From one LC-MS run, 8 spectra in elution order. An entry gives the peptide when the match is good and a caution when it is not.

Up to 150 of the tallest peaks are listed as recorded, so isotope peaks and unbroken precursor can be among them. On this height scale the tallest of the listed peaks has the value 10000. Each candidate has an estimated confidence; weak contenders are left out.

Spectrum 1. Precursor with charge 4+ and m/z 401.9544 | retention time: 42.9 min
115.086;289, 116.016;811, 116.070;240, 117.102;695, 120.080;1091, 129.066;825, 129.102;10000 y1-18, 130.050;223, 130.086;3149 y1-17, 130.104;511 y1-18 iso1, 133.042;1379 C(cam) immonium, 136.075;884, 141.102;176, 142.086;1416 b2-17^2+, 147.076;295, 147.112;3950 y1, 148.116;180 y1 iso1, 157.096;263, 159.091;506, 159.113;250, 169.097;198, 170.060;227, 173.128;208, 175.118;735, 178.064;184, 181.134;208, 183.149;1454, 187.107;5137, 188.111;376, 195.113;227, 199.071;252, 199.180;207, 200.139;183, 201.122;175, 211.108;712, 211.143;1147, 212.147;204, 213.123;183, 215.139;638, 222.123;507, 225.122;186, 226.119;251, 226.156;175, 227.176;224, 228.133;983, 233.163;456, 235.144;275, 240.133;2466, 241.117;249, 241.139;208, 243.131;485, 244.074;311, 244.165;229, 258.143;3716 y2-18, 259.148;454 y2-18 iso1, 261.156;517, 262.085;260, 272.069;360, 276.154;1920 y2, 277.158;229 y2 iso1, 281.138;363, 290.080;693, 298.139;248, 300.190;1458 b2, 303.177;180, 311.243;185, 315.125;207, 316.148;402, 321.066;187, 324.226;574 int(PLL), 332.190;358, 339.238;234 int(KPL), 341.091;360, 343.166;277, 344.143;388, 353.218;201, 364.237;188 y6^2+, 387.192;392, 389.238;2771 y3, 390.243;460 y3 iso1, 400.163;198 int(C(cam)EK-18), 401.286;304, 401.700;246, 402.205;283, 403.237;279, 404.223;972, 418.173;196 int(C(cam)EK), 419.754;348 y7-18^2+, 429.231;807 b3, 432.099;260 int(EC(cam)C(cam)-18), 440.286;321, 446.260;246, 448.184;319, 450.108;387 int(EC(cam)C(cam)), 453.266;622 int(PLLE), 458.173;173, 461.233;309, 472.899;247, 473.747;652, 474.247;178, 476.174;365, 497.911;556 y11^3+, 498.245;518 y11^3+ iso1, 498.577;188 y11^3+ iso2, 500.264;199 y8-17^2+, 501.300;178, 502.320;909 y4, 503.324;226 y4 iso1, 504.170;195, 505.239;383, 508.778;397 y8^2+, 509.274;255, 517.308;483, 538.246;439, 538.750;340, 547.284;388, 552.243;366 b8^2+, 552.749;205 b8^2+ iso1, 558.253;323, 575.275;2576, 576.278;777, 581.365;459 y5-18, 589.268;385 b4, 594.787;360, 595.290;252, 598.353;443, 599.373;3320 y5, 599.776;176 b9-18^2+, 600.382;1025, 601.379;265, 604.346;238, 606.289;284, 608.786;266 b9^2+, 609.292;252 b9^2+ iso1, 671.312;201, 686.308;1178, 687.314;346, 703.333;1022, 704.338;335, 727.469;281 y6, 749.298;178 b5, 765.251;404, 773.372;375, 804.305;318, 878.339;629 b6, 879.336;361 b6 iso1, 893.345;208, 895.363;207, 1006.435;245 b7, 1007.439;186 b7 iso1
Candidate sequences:
1) LK(cm)EC(cam)C(cam)EKPLLEK - favoured, 70%
Measured neutral mass: 1603.788 Da

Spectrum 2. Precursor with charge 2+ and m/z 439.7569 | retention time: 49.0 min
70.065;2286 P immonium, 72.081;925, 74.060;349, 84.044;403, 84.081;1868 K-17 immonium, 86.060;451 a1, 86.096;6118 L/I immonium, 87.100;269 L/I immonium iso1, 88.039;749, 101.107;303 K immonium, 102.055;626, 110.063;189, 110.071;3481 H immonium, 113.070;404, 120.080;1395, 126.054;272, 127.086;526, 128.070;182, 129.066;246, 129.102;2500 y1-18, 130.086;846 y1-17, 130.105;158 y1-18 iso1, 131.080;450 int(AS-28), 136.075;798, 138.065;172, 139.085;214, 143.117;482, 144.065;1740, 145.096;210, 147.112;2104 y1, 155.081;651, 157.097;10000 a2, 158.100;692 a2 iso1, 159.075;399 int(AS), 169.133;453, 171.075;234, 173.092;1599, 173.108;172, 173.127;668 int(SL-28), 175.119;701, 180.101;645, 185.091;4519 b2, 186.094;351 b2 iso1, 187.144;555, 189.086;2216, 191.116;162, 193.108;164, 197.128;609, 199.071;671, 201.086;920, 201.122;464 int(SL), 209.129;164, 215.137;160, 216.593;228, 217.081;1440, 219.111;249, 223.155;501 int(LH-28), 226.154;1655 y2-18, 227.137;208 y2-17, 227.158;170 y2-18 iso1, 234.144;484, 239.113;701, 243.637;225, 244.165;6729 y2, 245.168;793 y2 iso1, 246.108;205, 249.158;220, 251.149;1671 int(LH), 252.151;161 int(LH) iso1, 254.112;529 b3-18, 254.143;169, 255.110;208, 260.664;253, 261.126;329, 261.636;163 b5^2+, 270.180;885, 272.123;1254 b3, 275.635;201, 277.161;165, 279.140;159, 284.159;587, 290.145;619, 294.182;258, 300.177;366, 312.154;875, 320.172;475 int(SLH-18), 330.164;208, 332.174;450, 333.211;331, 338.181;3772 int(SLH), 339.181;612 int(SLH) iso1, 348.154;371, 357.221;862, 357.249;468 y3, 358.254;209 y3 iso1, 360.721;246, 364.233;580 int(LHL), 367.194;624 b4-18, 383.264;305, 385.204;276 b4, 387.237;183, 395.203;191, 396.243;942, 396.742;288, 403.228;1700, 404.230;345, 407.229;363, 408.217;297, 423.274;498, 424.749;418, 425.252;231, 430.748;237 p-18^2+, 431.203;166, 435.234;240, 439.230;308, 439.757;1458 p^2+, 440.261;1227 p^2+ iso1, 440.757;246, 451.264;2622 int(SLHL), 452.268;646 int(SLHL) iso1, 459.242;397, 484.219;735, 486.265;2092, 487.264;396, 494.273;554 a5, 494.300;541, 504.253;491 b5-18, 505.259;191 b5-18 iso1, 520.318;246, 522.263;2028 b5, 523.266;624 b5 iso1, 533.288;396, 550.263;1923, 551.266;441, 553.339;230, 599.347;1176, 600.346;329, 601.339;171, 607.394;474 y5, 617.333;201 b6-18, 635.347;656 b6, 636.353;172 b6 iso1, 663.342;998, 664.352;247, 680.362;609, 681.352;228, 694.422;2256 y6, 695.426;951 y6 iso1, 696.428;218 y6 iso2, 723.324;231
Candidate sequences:
1) (+26)-SASLHLPK - uncertain, 55%
Measured neutral mass: 877.499 Da

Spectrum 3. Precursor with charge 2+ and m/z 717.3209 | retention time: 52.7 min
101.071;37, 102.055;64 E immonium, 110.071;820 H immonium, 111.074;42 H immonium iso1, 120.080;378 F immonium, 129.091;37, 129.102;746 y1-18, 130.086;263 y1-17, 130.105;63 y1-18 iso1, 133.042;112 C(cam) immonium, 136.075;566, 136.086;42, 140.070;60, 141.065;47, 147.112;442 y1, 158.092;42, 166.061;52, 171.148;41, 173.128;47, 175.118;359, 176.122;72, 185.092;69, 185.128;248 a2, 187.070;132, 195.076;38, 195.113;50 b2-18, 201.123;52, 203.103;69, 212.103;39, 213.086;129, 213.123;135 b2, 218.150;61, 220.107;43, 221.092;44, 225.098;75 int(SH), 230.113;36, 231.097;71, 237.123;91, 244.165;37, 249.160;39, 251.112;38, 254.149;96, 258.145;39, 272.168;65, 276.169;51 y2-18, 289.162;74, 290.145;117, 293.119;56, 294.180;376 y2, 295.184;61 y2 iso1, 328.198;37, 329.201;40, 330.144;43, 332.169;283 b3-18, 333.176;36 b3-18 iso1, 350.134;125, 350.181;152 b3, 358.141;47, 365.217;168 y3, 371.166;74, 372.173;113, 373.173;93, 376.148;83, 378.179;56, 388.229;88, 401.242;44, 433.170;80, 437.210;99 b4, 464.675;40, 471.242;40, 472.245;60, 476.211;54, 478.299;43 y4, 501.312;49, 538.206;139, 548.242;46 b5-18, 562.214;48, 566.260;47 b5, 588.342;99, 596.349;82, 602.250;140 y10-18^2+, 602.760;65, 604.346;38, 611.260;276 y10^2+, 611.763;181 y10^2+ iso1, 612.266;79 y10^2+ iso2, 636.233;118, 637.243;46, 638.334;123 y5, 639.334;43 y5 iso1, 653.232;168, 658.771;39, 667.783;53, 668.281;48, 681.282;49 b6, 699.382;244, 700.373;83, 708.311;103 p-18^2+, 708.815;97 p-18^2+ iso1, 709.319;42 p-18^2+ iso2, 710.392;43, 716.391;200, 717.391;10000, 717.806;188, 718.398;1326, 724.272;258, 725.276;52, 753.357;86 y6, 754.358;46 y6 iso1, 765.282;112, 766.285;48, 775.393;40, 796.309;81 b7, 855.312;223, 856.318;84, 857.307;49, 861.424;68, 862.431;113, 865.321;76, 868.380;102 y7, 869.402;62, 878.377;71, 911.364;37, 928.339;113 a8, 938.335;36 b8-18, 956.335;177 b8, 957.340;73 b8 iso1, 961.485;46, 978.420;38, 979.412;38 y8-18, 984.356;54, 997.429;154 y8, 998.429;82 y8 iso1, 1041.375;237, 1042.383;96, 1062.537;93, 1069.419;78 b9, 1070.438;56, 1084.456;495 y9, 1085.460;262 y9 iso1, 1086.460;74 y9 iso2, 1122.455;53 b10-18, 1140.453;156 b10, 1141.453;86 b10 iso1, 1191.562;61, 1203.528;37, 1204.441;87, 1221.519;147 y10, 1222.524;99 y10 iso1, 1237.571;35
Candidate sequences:
1) (+26)-VSHSEDDC(cam)LAFK - favoured, 70%
Measured neutral mass: 1432.627 Da

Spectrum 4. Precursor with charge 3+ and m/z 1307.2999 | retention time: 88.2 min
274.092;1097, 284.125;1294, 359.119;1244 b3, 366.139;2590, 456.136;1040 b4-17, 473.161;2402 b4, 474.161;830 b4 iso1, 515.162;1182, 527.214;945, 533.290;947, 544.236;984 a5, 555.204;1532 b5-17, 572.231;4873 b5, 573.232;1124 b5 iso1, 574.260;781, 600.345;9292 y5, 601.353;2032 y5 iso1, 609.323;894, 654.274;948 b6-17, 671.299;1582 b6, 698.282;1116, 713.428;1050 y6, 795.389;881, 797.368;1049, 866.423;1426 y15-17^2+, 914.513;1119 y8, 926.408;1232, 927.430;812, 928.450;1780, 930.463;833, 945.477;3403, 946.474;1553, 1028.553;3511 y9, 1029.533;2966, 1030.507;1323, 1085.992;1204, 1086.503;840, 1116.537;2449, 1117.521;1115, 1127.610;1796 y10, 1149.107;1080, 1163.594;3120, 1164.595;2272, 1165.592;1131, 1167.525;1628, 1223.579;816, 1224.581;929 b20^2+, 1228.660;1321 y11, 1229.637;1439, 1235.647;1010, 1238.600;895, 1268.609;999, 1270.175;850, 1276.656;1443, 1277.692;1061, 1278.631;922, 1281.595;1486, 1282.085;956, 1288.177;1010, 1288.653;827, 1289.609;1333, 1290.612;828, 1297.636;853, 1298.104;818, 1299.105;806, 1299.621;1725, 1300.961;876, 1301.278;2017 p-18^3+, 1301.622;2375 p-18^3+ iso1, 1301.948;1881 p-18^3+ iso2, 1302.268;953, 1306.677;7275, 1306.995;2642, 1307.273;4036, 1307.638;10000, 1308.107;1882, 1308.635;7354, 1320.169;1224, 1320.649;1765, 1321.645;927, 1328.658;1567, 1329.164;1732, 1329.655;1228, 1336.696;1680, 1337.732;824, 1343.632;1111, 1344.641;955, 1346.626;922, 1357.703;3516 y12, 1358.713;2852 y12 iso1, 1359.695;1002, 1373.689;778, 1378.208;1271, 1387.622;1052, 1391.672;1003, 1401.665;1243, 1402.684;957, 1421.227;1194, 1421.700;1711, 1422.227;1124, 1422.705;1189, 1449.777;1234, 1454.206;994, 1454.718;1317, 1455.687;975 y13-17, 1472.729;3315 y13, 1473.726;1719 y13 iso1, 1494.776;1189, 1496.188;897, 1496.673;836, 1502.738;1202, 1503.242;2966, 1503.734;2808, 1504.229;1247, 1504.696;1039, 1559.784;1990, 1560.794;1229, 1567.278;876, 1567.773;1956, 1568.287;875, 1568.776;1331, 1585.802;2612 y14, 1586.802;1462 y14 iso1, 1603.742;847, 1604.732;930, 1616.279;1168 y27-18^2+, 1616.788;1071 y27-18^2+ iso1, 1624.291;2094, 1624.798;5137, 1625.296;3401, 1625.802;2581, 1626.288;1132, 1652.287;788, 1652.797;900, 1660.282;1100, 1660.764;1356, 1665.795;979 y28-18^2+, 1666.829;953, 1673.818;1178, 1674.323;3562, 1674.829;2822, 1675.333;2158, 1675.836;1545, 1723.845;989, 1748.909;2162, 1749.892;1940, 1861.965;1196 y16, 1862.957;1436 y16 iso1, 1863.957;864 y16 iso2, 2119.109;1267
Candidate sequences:
1) DNENVVNEYSSELEK(carb)HQLYIDETVNSNIPTNLR - outside chance, 35%
Measured neutral mass: 3918.878 Da

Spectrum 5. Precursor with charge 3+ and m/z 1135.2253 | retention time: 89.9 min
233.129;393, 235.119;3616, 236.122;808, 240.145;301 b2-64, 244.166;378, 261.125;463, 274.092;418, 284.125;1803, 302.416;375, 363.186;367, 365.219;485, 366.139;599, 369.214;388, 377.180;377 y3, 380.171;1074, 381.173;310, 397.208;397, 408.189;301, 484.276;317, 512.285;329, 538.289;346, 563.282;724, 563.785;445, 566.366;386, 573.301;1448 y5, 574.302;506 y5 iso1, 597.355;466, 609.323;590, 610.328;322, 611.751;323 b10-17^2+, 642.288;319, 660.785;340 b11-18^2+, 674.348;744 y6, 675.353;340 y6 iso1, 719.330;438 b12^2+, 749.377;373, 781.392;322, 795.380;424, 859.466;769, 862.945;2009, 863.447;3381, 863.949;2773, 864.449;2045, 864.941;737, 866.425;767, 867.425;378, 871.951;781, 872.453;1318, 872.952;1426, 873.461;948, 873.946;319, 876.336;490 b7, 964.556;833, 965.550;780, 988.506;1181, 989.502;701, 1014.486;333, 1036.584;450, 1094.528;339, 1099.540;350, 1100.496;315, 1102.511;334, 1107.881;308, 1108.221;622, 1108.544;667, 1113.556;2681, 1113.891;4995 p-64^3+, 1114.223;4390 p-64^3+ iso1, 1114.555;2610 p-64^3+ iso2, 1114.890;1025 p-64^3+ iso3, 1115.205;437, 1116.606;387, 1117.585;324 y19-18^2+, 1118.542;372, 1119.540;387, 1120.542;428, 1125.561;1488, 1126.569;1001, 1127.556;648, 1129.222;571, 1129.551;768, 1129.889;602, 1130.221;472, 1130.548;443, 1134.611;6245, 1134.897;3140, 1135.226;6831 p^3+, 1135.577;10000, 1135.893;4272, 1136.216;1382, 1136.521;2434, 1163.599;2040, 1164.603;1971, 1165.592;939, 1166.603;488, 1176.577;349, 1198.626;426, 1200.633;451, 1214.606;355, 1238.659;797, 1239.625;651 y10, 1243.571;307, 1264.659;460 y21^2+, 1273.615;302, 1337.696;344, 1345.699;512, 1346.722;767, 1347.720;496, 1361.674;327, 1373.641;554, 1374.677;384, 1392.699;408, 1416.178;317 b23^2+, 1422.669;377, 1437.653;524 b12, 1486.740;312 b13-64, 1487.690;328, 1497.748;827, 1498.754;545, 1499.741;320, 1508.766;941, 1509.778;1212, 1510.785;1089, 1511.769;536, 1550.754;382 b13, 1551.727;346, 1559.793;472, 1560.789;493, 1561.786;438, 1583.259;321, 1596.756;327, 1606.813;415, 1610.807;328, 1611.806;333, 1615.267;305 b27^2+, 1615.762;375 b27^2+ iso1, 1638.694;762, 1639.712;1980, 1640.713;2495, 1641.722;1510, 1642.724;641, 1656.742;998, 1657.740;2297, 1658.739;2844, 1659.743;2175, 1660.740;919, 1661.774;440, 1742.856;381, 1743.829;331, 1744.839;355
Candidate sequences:
1) RM(ox)PC(cam)AEDYLSVVLNQLC(cam)VLHEK(cm)TPVSDR - outside chance, 35%
Measured neutral mass: 3402.654 Da

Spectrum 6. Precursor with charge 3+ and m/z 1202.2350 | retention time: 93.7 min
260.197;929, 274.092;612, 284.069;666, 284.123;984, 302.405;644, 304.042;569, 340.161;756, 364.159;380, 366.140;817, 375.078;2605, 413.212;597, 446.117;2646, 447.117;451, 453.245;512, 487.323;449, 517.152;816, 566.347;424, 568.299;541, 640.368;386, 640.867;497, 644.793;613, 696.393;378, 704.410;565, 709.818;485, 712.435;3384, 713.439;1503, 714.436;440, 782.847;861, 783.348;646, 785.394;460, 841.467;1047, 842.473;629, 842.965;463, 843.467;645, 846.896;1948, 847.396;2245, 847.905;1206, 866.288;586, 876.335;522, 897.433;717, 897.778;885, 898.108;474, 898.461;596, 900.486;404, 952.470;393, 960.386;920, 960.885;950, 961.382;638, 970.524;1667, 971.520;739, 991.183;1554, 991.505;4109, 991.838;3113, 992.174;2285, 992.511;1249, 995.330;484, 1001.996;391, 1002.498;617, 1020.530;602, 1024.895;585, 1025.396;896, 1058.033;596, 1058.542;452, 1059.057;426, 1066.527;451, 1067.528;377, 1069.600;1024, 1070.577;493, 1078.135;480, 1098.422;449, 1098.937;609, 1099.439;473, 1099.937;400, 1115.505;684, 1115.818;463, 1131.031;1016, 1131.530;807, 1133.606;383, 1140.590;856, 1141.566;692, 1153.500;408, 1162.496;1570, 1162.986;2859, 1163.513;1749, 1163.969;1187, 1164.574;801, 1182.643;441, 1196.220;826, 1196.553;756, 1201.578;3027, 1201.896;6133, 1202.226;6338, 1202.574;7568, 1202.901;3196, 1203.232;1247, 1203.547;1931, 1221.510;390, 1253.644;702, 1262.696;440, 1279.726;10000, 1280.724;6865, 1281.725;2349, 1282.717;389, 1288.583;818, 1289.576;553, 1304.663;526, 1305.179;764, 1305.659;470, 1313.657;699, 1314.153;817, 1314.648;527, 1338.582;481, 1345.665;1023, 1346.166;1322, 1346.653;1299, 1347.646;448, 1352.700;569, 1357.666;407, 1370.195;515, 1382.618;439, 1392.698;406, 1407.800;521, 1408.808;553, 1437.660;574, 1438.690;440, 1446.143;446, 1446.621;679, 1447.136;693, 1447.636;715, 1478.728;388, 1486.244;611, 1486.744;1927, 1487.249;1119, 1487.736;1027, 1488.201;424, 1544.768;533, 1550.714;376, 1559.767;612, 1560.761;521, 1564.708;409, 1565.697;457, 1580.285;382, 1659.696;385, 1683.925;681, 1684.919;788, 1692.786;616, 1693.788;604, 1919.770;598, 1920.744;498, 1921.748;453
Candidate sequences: no confident match
Measured neutral mass: 3603.683 Da

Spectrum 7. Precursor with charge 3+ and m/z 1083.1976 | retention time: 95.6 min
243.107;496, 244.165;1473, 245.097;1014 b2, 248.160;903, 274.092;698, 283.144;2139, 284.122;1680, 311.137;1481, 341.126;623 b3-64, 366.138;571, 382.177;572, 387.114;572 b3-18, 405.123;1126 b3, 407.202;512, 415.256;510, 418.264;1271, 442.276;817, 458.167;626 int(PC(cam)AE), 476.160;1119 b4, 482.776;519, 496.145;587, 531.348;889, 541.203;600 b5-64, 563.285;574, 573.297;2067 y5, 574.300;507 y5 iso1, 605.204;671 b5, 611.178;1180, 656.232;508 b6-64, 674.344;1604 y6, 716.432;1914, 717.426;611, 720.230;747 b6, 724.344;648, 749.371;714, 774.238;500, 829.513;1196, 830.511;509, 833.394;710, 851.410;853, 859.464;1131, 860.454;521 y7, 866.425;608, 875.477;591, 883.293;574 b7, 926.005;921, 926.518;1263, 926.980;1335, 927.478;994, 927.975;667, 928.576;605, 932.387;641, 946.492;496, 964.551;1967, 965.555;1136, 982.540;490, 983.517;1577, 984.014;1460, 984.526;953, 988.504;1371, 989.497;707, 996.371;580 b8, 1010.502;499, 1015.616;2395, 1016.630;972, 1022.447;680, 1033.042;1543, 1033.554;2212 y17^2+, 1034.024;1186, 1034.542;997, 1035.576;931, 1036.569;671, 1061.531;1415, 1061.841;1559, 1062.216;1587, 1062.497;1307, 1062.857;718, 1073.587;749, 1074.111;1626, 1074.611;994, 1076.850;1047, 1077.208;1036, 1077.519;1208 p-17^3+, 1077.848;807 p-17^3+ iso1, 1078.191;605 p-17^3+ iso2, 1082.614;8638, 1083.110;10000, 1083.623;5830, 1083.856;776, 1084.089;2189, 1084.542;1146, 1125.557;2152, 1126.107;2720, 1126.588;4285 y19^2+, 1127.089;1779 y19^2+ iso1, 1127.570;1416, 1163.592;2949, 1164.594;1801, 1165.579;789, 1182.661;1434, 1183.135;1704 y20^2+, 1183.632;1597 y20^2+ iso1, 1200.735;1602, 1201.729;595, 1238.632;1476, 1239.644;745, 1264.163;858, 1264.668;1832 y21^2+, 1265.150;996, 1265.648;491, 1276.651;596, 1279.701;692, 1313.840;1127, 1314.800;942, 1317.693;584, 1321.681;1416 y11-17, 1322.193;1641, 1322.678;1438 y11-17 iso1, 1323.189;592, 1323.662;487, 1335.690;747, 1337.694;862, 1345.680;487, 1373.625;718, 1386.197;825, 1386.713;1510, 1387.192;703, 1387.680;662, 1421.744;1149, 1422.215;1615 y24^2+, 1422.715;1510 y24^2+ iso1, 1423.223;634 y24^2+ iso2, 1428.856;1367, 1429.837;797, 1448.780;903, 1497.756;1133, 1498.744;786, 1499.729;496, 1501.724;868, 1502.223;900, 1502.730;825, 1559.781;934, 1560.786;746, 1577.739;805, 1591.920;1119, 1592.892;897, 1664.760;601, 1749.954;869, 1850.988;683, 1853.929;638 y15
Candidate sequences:
1) M(ox)PC(cam)AEDYLSVVLNQLC(cam)VLHEK(cm)TPVSDR - outside chance, 30%
Measured neutral mass: 3246.571 Da

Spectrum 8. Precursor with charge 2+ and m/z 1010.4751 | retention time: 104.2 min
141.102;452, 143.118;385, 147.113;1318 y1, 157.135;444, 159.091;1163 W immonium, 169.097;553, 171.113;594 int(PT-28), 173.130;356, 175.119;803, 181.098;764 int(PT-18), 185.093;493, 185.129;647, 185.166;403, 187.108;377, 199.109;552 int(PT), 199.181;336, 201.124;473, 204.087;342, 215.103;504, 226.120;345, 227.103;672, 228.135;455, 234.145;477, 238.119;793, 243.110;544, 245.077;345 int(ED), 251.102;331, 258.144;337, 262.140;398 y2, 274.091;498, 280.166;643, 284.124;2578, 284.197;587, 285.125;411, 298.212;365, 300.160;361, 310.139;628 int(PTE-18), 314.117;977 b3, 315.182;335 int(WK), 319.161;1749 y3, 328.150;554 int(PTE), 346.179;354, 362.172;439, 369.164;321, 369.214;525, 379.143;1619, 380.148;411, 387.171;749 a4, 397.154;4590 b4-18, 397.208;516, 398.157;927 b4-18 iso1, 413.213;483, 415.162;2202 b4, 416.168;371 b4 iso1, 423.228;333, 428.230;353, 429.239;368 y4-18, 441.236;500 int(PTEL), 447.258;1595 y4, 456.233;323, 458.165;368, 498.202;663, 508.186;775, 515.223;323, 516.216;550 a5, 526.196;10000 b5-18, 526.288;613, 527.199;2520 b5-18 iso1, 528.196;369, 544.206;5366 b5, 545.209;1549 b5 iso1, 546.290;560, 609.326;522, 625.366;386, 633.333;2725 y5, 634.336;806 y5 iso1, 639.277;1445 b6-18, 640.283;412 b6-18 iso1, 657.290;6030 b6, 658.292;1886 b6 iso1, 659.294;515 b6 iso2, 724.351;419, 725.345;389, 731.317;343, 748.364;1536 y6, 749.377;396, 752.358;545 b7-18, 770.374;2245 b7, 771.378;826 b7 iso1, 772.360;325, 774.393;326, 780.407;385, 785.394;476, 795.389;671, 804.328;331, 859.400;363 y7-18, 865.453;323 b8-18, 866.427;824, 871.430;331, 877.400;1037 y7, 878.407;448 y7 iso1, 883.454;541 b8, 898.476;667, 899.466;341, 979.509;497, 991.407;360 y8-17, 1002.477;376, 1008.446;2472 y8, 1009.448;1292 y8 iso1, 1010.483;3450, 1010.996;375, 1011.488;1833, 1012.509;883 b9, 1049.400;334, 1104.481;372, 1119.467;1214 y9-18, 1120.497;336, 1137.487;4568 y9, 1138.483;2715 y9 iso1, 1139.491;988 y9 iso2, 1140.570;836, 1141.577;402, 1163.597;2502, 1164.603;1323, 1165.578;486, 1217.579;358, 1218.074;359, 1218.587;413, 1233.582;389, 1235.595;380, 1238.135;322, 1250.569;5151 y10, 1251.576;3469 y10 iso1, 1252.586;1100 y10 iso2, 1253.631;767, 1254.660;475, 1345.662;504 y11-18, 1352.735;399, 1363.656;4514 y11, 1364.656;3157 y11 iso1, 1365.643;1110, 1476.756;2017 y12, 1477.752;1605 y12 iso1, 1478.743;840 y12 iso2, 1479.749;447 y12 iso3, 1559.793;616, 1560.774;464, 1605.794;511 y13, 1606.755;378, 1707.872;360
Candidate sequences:
1) (fo)-MGPTELLIEMEDWKGDK - probable, 85%
Protein's organism: Homo sapiens; Measured neutral mass: 2018.936 Da

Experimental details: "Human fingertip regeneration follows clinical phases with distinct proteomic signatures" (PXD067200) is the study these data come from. Taxon: Homo sapiens. Experimental condition: material: wound fluid; clinical group: fingertip amputation wound; treatment: silicone finger cap. Proteolysis was carried out with trypsin. Mass spectrometer: Q Exactive HF.